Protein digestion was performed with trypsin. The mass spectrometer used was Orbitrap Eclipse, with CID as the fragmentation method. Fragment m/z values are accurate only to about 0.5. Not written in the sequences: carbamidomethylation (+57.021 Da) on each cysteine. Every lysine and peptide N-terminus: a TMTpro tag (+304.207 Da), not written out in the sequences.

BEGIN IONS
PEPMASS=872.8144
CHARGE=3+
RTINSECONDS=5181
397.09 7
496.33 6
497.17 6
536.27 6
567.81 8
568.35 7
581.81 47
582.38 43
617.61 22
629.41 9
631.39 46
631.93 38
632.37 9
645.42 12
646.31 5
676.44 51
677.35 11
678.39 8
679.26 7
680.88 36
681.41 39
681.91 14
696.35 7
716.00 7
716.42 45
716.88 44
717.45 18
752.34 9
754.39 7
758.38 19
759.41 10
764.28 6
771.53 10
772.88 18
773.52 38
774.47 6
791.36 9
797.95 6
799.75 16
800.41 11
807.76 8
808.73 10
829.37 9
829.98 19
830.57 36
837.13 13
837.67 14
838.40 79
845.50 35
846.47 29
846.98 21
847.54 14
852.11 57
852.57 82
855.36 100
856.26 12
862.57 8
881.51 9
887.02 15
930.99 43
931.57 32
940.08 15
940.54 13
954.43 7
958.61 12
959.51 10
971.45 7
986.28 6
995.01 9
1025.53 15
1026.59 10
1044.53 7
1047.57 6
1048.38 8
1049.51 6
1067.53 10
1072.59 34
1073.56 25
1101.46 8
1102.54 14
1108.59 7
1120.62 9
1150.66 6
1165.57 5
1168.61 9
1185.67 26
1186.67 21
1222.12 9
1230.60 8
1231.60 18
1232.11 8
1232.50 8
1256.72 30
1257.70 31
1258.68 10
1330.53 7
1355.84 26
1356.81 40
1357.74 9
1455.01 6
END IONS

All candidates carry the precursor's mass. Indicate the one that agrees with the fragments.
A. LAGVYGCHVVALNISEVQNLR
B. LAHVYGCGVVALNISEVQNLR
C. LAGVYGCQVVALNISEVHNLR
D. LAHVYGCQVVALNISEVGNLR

Choice A, LAGVYGCHVVALNISEVQNLR. Series b and y, matched ions: 25 for A, 21 for B, 7 for C and 10 for D.

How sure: 99%
Identified fragments: 581.81 (b8²⁺), 631.39 (b9²⁺), 716.42 (b11²⁺), 680.88 (b10²⁺), 845.50 (y7), 1072.59 (y9), 1256.72 (y11), 1185.67 (y10), 1355.84 (y12), 1073.56 (y9 isotope), 1186.67 (y10 isotope), 829.98 (b13²⁺), 758.38 (y6), 772.88 (b12²⁺), 1025.53 (b7), 940.54 (y8-H2O), 645.42 (b4), 958.61 (y8), 759.41 (y6 isotope), 1026.59 (b7 isotope), 1168.61 (y10-NH3), 629.41 (y5), 995.01 (b16²⁺), 1108.59 (b18²⁺), 646.31 (b4 isotope)